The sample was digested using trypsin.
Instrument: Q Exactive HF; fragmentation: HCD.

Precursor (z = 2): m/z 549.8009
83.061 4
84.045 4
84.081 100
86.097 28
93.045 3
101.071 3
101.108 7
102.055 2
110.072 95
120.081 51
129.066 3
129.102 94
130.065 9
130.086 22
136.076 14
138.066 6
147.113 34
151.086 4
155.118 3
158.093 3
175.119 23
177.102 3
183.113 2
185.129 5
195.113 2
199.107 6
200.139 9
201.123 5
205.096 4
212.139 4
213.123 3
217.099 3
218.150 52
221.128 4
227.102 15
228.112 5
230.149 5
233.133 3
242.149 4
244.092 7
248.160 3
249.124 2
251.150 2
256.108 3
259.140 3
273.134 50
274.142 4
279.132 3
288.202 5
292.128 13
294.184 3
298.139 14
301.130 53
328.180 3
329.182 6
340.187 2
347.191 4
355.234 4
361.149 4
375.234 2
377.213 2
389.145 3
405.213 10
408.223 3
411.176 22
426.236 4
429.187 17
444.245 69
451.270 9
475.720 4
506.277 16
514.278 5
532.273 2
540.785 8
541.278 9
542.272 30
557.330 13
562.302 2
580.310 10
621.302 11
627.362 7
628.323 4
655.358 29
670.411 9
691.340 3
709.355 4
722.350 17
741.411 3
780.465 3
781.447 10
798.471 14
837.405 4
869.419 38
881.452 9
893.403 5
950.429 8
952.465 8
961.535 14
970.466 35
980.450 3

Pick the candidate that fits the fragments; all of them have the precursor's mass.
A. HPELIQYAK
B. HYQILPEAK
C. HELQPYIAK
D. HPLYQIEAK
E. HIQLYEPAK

HYQILPEAK, choice B.

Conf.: near certain
Annotated peaks:
84.081	Imm-K-NH3
110.072	Imm-H
129.102	y1-H2O+
444.245	y4+
301.130	b2+
218.150	y2+
273.134	a2+
147.113	y1+
542.272	b4+
655.358	b5+
86.097	Imm-L/I
130.086	y1-NH3+
411.176	b3-H2O+
429.187	b3+
227.102	internal PE
961.535	y8+
298.139	internal PEA
798.471	y7+
136.076	Imm-Y
557.330	y5+
292.128	internal YQ
405.213	internal YQI
781.447	y7-NH3+
881.452	b7+
670.411	y6+
200.139	y2-H2O+
101.108	Imm-K
627.362	a5+
329.182	y3-H2O+
199.107	internal PE-CO
514.278	a4+
201.123	y2-NH3+
84.045	Imm-E-H2O
426.236	y4-H2O+
355.234	internal QIL
242.149	internal QI
347.191	y3+
780.465	y7-H2O+
328.180	b5++
101.071	Imm-Q
340.187	internal LPE
102.055	Imm-E
Likely co-fragmented peptide: KTFTDMVTR, 2+, precursor 549.78. Ions: y1+ 175.119, b2+ 230.149, y3+ 375.234, y4+ 506.277, y5+ 621.302, y6+ 722.350, y7+ 869.419, y8+ 970.466